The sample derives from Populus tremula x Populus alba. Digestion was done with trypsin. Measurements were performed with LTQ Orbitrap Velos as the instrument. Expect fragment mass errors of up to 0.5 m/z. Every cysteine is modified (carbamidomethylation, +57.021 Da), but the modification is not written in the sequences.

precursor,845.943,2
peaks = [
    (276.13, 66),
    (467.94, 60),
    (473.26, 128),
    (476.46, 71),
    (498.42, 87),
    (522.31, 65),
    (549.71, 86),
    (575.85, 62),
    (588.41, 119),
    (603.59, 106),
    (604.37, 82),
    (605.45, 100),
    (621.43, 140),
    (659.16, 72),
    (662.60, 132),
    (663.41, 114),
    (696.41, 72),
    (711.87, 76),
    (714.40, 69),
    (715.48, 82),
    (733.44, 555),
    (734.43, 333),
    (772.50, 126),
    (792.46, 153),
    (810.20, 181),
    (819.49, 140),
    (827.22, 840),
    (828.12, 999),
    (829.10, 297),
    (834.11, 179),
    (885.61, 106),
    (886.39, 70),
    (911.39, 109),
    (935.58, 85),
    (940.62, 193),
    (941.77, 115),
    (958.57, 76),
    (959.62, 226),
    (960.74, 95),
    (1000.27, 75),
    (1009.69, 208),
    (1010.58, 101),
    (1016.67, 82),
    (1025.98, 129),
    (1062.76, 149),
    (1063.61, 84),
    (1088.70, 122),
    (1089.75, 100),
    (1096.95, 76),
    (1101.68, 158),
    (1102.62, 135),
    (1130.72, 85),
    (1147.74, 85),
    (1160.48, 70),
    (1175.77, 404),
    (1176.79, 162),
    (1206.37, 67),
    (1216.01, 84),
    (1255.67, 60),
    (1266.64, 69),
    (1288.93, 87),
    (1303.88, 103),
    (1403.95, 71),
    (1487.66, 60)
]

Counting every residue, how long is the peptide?
Number of residues: 15.

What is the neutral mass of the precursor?
It comes to 1689.871 Da, via (m/z − 1.00728) × 2.

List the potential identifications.
TSVDLSELIQESIEK (prob. 0.99)

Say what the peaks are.
276.13 y2; 476.46 y4; 605.45 y5; 733.44 y6; 959.62 y8; 1088.70 y9; 1175.77 y10; 1288.93 y11; 1403.95 y12; 603.59 b6; 958.57 b9; 715.48 y6-H2O; 498.42 b5-H2O; 714.40 b7-H2O; 940.62 b9-H2O; 588.41 y5-NH3 or y10++; 734.43 y6 isotope; 941.77 b9-H2O isotope; 960.74 y8 isotope; 1089.75 y9 isotope; 1176.79 y10 isotope

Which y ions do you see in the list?
y2, y4, y5, y6, y8, y9, y10, y11 and y12.

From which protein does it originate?
C2 NT-type domain-containing protein (POPTR_005G255500, B9H5V4, Populus trichocarpa), residues 225 to 239; number of other genes with the same peptide: 1.

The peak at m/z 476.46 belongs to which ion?
That peak, m/z 476.46, is y4: the last 4 residues (SIEK), charge 1+.